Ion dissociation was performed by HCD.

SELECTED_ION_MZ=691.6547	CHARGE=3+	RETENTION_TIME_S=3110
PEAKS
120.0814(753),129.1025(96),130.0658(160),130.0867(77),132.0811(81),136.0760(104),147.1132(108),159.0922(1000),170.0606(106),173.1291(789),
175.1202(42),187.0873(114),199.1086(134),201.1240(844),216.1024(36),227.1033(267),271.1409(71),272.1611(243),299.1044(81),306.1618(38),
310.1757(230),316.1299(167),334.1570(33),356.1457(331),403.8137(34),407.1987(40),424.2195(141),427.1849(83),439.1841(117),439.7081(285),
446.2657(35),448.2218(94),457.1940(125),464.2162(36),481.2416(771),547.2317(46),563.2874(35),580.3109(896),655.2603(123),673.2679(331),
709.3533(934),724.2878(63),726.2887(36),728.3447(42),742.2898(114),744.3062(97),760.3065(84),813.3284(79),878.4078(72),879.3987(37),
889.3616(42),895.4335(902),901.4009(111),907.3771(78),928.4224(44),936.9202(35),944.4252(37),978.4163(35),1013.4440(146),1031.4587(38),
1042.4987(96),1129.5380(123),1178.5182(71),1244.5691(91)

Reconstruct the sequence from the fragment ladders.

Precursor (3+) at m/z 691.6547: neutral mass 2071.942 Da.

The y series is read from the C-terminus and starts from water plus a proton (19.018):
y1 147.1132: +128.0954 = K
y2 310.1757: +163.0625 = Y
y3 424.2195: +114.0438 = N
y4 481.2416: +57.0221 = G
y5 580.3109: +99.0693 = V
y6 709.3533: +129.0424 = E
y7 895.4335: +186.0802 = W
y8 1042.4987: +147.0652 = F
y9 1129.5380: +87.0393 = S
y10 1244.5691: +115.0311 = D
Remaining mass between the last y ion and MH+: 828.38 = a gap that this step does not resolve

b series, N-terminal end first, starting from the mass of a proton (1.007):
b2 201.1240: +200.1167 = possibly L/I + S, or T + V
b3 272.1611: +71.0371 = A
b? 728.3447: +456.1836 = a gap that this step does not resolve
b? 944.4252: +216.0805 = possibly D + T, or E + S
b? 1031.4587: +87.0335 = S
b? 1178.5182: +147.0595 = F

Given the precursor mass, the b ion at 728.3447 and the y ion at 1244.5691 break bonds that are 101.04 apart: T

These steps get as far as [200.1167]A[456.1836]TDSFWEVGNYK, leaving the gaps open.

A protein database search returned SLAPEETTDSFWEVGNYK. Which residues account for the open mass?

SL accounts for the 200.1167 gap (calc. 200.116).
PEET accounts for the 456.1836 gap (calc. 456.186).
The peptide's calculated mass is 2071.937 Da.

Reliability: confident
What each peak is: y1 at 147.1132; y2 at 310.1757; y3 at 424.2195; y4 at 481.2416; y5 at 580.3109; y6 at 709.3533; y7 at 895.4335; y7 2+ at 448.2218; y8 at 1042.4987; y9 at 1129.5380; y10 at 1244.5691; y15 2+ at 901.4009; y16 2+ at 936.9202; b2 at 201.1240; b3 at 272.1611; b7 at 728.3447; b9 at 944.4252; b10 at 1031.4587; b11 at 1178.5182; y1-H2O at 129.1025; y1-NH3 at 130.0867; y4-NH3 at 464.2162; y5-NH3 at 563.2874; y7-NH3 at 878.4078; y7-NH3 2+ at 439.7081; b10-H2O at 1013.4440; a2 at 173.1291; int PE-CO at 199.1086; int PE at 227.1033; int VGN at 271.1409; int FW-CO at 306.1618; int WE at 316.1299; int FW at 334.1570; int PEE at 356.1457; int APEE at 427.1849; int PEET at 457.1940; int PEETTD at 673.2679; Imm-F at 120.0814; Imm-Y at 136.0760; Imm-W at 159.0922